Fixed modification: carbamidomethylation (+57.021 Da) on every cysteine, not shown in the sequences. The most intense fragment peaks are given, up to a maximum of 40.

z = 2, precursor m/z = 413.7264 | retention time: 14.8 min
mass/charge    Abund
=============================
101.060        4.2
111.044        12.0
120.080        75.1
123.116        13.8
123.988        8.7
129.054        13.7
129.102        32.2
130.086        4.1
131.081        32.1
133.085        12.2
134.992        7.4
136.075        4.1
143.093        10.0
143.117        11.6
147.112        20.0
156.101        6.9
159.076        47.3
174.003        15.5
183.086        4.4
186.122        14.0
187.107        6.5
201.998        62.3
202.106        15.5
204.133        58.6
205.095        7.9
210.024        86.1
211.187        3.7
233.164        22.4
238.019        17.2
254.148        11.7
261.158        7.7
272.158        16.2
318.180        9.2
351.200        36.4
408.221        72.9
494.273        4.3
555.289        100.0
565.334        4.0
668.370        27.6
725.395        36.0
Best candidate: TGLFGFGK (prob. 0.99)
Mods: none; Calculated monoisotopic mass: 825.4385 Da; Mass error: -0.3 ppm; Backbone bonds with an ion: 7 of 7; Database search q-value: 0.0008; Observed mass: 825.438 Da; Residues the ladder does not order: none
Peak identities: {"imm. F": 120.080, "y1-H2O": 129.102, "y1-NH3": 130.086, "a2": 131.081, "y1": 147.112, "b2": 159.076, "y2-H2O": 186.122, "y2-NH3": 187.107, "y2": 204.133, "FG internal": 205.095, "LF-CO internal": 233.164, "b3-H2O": 254.148, "LF internal": 261.158, "b3": 272.158, "GLF internal": 318.180, "y3": 351.200, "y4": 408.221, "y5": 555.289, "y6": 668.370, "y7": 725.395}

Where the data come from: Organisms in this study: Dictyostelium discoideum and Salmonella enterica subsp. enterica serovar Typhimurium str. 14028S. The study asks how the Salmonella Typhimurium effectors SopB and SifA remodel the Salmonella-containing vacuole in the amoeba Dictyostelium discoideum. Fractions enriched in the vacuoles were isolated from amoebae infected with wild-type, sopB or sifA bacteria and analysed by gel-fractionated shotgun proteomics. Sample details: fraction: gel slice 5. The proteins were cleaved with trypsin. The peptide ions were fragmented by HCD; the mass spectrometer was Q Exactive.